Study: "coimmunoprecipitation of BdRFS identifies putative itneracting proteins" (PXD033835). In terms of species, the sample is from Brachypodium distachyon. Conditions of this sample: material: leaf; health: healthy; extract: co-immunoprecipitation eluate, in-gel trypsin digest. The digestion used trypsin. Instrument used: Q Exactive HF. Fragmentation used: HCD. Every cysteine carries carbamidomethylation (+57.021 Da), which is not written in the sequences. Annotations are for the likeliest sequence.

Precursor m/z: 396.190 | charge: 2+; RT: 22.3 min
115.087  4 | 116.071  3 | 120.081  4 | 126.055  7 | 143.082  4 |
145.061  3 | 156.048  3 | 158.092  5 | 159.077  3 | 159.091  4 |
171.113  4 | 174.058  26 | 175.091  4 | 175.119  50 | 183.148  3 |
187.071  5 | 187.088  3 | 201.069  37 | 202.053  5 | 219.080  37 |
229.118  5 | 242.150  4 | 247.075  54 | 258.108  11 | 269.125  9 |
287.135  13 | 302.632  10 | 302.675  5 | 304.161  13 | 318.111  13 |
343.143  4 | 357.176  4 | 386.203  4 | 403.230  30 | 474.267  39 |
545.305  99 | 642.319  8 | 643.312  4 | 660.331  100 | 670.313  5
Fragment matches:
- y1 +R, 175.119
- y2 +E, 304.161
- y3 +V, 403.230
- y4 +A, 474.267
- y5 +A, 545.305
- y6 +D, 660.331
- b2 +MD, 247.075
- b3 +A, 318.111
- y1-17, 158.092
- y2-17, 287.135
- y3-17, 386.203
- y6-18, 642.319
- a2, 219.080
- int AA-28, 115.087
- int AA, 143.082
- int DA-28, 159.077
- int AV, 171.113
- int DA, 187.071
- int VE, 229.118
- int AAV, 242.150
- int DAA, 258.108
- int DAAV, 357.176
Peptide: MDAAVER (0.99)
Chemical formula: C31H54N10O12S; Bond coverage: 6 of 6; Species: Brachypodium distachyon; Precursor neutral mass: 790.365 Da; Stretches of unproven order: none